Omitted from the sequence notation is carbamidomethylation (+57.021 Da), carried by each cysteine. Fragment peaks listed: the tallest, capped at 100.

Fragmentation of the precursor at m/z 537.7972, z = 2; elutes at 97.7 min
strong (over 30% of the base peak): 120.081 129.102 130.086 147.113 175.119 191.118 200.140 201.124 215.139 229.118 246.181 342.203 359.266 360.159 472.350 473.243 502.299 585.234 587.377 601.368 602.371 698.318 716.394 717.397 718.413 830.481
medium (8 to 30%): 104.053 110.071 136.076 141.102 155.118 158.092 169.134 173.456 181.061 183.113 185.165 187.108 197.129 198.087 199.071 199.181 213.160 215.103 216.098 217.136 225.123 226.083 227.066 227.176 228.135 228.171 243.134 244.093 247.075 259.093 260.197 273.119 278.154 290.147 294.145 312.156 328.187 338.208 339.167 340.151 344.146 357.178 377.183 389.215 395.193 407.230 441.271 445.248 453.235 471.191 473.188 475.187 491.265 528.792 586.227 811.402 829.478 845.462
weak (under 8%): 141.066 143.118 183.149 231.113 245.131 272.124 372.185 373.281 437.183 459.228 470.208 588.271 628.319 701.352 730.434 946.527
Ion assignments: 147.113 -> y1+, 246.181 -> y2+, 359.266 -> y3+, 472.350 -> y4+, 587.377 -> y5+, 718.413 -> y6+, 946.527 -> y8+, 244.093 -> b2+, 357.178 -> b3+, 129.102 -> y1-H2O+, 130.086 -> y1-NH3+, 228.171 -> y2-H2O+, 226.083 -> b2-H2O+, 227.066 -> b2-NH3+, 339.167 -> b3-H2O+, 340.151 -> b3-NH3+, 470.208 -> b4-H2O+, 471.191 -> b4-NH3+, 585.234 -> b5-H2O+, 698.318 -> b6-H2O+, 811.402 -> b7-H2O+, 216.098 -> a2+, 528.792 -> parent-H2O++, 342.203 -> DII internal, 360.159 -> DLM internal, 441.271 -> DIIV internal, 473.243 -> LMDI internal, 475.187 -> DLMD internal, 104.053 -> immonium M
Sequence: QDLMDIIVK
Estimated confidence: 0.99
Mods: none
Formula: C47H83N11O15S
Theoretical neutral mass: 1073.5791 Da
Explained intensity: 42%
Bond coverage: 8 of 8
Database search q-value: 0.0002
Observed mass: 1073.580 Da
Order not shown by the fragments: none
Probably co-isolated: ELLDVLVDR/2 at m/z 536.31, with 175.119 -> y1+, 243.134 -> b2+, 290.147 -> y2+, 389.215 -> y3+, 502.299 -> y4+, 601.368 -> y5+, 716.394 -> y6+, 829.478 -> y7+

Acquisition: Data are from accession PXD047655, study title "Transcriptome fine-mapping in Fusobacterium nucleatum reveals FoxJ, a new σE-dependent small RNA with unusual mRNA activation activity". The sample was taken from Fusobacterium nucleatum subsp. nucleatum ATCC 23726. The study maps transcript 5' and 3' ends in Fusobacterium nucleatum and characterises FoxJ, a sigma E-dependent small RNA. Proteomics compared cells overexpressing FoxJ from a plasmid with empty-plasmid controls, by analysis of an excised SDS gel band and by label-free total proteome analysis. Recorded for this sample: strain: ATCC 23726; material: cells; genome: NZ_CP028109.1. Protease for the digest: trypsin. Setup: Orbitrap Fusion, HCD.